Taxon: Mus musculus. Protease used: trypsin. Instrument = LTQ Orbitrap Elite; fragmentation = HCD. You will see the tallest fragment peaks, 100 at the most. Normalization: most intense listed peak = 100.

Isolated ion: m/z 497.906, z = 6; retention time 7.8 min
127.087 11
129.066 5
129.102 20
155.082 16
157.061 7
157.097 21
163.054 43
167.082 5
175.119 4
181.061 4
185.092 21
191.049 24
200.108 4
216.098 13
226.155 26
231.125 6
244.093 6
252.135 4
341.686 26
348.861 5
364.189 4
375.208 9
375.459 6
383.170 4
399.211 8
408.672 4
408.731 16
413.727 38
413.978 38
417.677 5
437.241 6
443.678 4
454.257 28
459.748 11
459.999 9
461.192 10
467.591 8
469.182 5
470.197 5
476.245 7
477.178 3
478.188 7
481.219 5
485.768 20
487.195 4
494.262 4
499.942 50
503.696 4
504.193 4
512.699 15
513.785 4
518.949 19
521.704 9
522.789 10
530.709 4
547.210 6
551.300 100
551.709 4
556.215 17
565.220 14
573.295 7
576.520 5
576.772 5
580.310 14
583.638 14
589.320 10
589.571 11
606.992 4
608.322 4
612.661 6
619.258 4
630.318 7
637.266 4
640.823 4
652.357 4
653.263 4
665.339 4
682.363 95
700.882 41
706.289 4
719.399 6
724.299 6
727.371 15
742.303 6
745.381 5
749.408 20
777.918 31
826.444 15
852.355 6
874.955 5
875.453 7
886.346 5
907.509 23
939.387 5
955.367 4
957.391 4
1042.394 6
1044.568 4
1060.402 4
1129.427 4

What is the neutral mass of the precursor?
In daltons, 2981.392, from (m/z − 1.00728) × 6.

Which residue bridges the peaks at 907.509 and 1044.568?
Gap of 137.059 observed, consistent with residue mass 137.059 for histidine (H).

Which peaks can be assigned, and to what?
int(PG-28) = 127.087; int(AG) = 129.066; int(PG) = 155.082; int(SP-28) = 157.097; a2 = 163.054; int(SP-18) = 167.082; y1 = 175.119; int(SP) = 185.092; b2 = 191.049; y3^2 = 200.108; int(SQ) = 216.098; int(PK) = 226.155; int(PGP) = 252.135; y6^2 = 341.686; y9^3 = 348.861; y3 = 399.211; b10^2 = 443.678; y8^2 = 454.257; y12^3 = 467.591; b5 = 477.178; b11-18^2 = 478.188; b11^2 = 487.195; y13^3 = 499.942; y9-18^2 = 513.785; y14^3 = 518.949; b12-18^2 = 521.704; y9^2 = 522.789; b12^2 = 530.709; y15^3 = 551.300; b13-18^2 = 565.220; y16^3 = 580.310; int(PGPPMK) = 608.322; y17^3 = 612.661; y11^2 = 652.357; y6-17 = 665.339; y6 = 682.363; y12^2 = 700.882; int(PMKHPK) = 719.399; y13^2 = 749.408; y14^2 = 777.918; y15^2 = 826.444; b10 = 886.346; y8 = 907.509; b11-18 = 955.367; b12-18 = 1042.394; y9 = 1044.568; b12 = 1060.402; b13-18 = 1129.427

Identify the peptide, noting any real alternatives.
SCSQAGHAGSSSSPSPGPPMKHPKPSVHSR
Confidence: very high
Close rivals: n/a

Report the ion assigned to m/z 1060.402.
m/z 1060.402, ion b12, the first 12 residues (SCSQAGHAGSSS), charge 1+.

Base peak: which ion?
Ion: y15^3. m/z: 551.300. Corresponds to the last 15 residues (PGPPMKHPKPSVHSR), charge 3+.